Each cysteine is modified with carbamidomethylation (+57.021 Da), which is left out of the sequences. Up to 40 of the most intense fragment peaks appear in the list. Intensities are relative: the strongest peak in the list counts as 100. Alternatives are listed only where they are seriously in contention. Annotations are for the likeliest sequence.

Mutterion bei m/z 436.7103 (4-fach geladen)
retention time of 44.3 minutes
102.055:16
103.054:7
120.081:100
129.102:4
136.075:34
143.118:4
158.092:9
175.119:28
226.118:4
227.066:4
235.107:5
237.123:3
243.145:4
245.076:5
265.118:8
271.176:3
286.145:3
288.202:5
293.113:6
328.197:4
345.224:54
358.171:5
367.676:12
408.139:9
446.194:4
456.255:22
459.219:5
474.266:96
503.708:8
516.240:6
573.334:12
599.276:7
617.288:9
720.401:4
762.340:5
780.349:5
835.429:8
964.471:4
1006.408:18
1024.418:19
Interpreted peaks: 102.055 E immonium; 120.081 F immonium; 136.075 Y immonium; 158.092 y(1)-NH3; 175.119 y(1); 226.118 b(2)-NH3; 227.066 internal ED-H2O; 237.123 internal TY-CO; 243.145 b(2); 245.076 internal ED; 265.118 internal TY; 271.176 y(2)-NH3; 288.202 y(2); 293.113 internal YE; 328.197 y(3)-NH3; 345.224 y(3); 358.171 b(3); 408.139 internal YED; 446.194 b(8)-H2O²⁺; 456.255 y(4)-H2O; 459.219 b(4); 474.266 y(4); 503.708 b(9)-H2O²⁺; 516.240 b(5); 573.334 y(5); 599.276 b(6)-H2O; 617.288 b(6); 720.401 y(6); 762.340 b(7)-H2O; 780.349 b(7); 835.429 y(7); 964.471 y(8); 1006.408 b(9)-H2O; 1024.418 b(9)
ID: NKDTGTYEDFVEGLR
Confidence in the match: near certain
Modifications: none
Chemical formula: C75H114N20O28
Error: +0.5 ppm
Intensity explained: 94%
Backbone bonds with an ion: 13 of 14
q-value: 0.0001
Stretches of unproven order: N1-K2

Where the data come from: organism=Homo sapiens. The sample: material: right atrium biopsy; clinical group: mitral valve regurgitation; fraction: 3. Proteins were proteolysed with trypsin. Spectra were acquired by HCD fragmentation; the instrument was Q Exactive.